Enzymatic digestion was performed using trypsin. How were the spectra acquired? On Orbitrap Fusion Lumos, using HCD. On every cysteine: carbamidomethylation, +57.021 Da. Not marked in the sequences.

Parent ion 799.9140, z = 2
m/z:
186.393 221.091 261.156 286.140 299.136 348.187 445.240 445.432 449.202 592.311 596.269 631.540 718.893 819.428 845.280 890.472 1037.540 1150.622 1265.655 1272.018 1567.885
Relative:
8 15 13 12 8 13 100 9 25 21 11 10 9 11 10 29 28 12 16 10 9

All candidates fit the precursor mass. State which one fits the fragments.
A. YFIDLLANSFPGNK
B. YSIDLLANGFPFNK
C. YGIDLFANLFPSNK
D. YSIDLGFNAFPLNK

The answer is C.

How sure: firm, 99%
Peak assignments: [(261.156, "y2"), (348.187, "y3"), (445.240, "y4"), (592.311, "y5"), (819.428, "y7"), (890.472, "y8"), (1037.540, "y9"), (1150.622, "y10"), (1265.655, "y11"), (221.091, "b2"), (449.202, "b4"), (286.140, "int GID"), (299.136, "int PSN")]